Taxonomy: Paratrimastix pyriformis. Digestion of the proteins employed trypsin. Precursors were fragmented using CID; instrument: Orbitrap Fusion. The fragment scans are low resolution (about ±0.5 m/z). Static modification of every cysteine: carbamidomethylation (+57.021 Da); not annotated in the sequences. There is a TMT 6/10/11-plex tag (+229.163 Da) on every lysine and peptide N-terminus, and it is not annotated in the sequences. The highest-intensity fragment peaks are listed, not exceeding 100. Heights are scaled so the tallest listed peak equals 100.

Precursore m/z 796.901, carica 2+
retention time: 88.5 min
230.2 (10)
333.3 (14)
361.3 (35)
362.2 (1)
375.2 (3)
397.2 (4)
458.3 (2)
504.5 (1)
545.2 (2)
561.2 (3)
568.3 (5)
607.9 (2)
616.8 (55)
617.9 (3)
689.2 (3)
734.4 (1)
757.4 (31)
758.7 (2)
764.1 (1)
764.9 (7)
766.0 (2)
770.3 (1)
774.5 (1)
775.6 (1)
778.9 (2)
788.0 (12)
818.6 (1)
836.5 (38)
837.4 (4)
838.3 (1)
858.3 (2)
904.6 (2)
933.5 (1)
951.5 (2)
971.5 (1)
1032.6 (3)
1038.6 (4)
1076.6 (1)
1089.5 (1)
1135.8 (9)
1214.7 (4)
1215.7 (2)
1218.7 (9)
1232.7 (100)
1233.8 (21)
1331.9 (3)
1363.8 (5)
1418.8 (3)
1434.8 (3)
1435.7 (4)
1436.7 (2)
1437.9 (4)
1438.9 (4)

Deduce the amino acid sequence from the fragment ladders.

The precursor ion at m/z 796.901 carries charge 2+, so its neutral mass is 1591.787 Da.

Stepping through the y ions from the C-terminus, beginning from water plus a proton (19.018):
y? 375.2: +356.2 = residues not identified by this step
y? 561.2: +186.0 = maybe W, or A + D, or E + G, or S + V; order not shown
y? 689.2: +128.0 = Q
y? 836.5: +147.3 = F
y? 1038.6: +202.1 = maybe A + M, or D + S, or T + T; order not shown
y? 1135.8: +97.2 = P
y? 1232.7: +96.9 = P
Gap from the last y ion to MH+: 360.1 = M with the terminal +229.16

b series, read from the N-terminus, beginning at a proton (1.007):
b1 361.3: +360.3 = M with the terminal +229.16
b? 757.4: +396.1 = residues not identified by this step
b? 904.6: +147.2 = F
b? 1032.6: +128.0 = Q
b? 1218.7: +186.1 = maybe W, or A + D, or E + G, or S + V; order not shown
b? 1331.9: +113.2 = L/I
b? 1418.8: +86.9 = S
Final b -> MH+ less water: 156.0 = R

That gives MPP<gap 202.1>FQ<gap 186.1>LSR; these steps do not settle the rest. L is written for L/I.

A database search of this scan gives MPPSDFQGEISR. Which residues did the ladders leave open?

- SD: calculated 202.059, observed 202.1
- GE: calculated 186.064, observed 186.1
Total: 1591.787 Da calculated, 1591.787 Da from the precursor.

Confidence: 99%
Peak labels: 1232.7 [y11]; 616.8 [y11²⁺]; 836.5 [y7]; 361.3 [b1]; 757.4 [b5]; 1233.8 [y11 M+1]; 333.3 [a1]; 788.0 [parent-H2O²⁺]; 1135.8 [y10]; 1218.7 [b9]; 568.3 [y10²⁺]; 1038.6 [y9]; 1214.7 [y11-H2O]; 837.4 [y7 M+1]; 375.2 [y3]; 1032.6 [b7]; 689.2 [y6]; 561.2 [y5]; 1331.9 [b10]; 1418.8 [b11]; 607.9 [y11-H2O²⁺]; 904.6 [b6]; 362.2 [b1 M+1]